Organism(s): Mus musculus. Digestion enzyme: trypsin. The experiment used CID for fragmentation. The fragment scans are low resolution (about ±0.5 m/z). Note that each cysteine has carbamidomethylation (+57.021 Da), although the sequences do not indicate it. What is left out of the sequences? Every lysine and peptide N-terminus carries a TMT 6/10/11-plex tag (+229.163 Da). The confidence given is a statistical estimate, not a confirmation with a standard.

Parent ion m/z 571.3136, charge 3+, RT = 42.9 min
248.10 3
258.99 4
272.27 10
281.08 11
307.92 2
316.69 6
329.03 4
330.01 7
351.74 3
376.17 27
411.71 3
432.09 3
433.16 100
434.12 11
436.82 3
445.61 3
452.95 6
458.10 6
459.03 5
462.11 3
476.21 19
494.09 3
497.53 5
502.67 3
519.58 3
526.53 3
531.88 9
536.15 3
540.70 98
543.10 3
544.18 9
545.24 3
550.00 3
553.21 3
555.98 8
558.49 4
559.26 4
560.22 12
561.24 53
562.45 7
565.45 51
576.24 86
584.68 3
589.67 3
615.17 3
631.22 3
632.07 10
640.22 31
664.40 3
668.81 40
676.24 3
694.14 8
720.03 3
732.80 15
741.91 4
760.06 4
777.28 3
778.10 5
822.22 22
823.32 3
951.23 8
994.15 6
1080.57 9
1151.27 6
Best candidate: YTSLQEEAQGK
Confidence in the match: 99%
Close rivals: none found
Theoretical neutral mass: 1710.9194 Da; Mass error: -0.3 ppm; Share of listed intensity explained: 78%; Bonds covered: 8 of 10; From protein: Kinesin-like protein KIF3A (Kif3a, P28741); Order not shown by the fragments: Y1-T2, S3-L4
Marked peaks:
376.17 y1 +K
433.16 y2 +G
561.24 y3 +Q
281.08 y3^2
632.07 y4 +A
445.61 y6^2 +EE
494.09 b2 +YT
694.14 b4 +SL
822.22 b5 +Q
411.71 b5^2
951.23 b6 +E
476.21 b6^2
1080.57 b7 +E
540.70 b7^2
1151.27 b8 +A
576.24 b8^2
640.22 b9^2 +Q
668.81 b10^2 +G
543.10 y3-H2O
544.18 y3-NH3
615.17 y4-NH3
676.24 b4-H2O
531.88 b7-H2O^2
565.45 p-H2O^3
434.12 y2 13C
545.24 y3-NH3 13C
823.32 b5 13C